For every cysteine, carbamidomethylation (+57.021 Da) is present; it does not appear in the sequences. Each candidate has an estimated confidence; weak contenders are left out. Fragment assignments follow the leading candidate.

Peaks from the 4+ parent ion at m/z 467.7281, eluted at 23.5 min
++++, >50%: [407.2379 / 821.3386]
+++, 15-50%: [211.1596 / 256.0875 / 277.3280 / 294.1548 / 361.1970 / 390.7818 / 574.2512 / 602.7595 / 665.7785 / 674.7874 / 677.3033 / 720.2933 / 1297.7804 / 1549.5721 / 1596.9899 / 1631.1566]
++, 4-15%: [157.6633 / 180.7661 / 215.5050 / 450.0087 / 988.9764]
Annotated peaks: b3 294.1548 | b8(2+) 361.1970 | b4 407.2379 | y9(2+) 574.2512 | y10(2+) 602.7595 | y12-H2O(2+) 665.7785 | y12(2+) 674.7874 | y5 677.3033
Potential peptides:
* HGVILGSGGFEHNEQMR 90%
Elemental formula: C79H122N26O25S
Monoisotopic mass: 1866.8795 Da
Share of listed intensity explained: 51%
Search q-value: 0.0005
Source protein: 3-oxosteroid 1-dehydrogenase (ksdD, A0R4S9)
Protein positions: 265-281
Species: Mycolicibacterium smegmatis
Measured neutral mass: 1866.883 Da
Residues whose order the peaks leave open: H1-V3, G6-S7, G9-H12, N13-R17

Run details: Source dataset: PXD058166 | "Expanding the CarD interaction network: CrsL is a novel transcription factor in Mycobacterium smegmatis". Sample origin: Mycolicibacterium smegmatis. Recorded for this sample: material: cells; genotype: CarD-FLAG; treatment: anhydrotetracycline induction; dose: 1 ng/mL anhydrotetracycline; time: stationary phase (24 h); medium: Middlebrook 7H9 with 0.2% glycerol and 0.05% Tween 80; extract: anti-FLAG immunoprecipitation eluate. Enzymatic digestion was performed using trypsin. Mass spectrometer Orbitrap Fusion Lumos, fragmentation HCD.